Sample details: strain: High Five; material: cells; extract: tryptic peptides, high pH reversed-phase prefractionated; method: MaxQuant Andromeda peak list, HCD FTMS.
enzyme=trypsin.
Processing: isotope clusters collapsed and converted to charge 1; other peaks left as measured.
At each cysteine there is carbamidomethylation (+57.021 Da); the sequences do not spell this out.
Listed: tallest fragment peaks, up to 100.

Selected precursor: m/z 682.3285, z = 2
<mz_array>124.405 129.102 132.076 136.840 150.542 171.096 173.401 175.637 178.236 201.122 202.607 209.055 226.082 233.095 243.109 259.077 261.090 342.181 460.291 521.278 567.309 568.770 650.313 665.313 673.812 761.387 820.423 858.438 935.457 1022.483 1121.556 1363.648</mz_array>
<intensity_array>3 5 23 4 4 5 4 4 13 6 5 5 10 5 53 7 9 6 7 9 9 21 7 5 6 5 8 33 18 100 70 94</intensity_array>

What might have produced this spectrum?
NQVSDGLECTLK
Match probability: 0.99
Runners-up: none close

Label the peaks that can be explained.
mz,ion
129.102,y1-H2O
226.082,b2-NH3
243.109,b2
342.181,b3
521.278,y4
650.313,y5
673.812,p-NH3++
820.423,y7
935.457,y8
1022.483,y9
1121.556,y10
1363.648,p

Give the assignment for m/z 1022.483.
The peak at m/z 1022.483 is y9: the last 9 residues (SDGLECTLK), charge 1+.

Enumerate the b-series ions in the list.
b2 and b3.

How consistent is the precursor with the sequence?
The computed m/z is 682.3297; the error is therefore -1.8 ppm.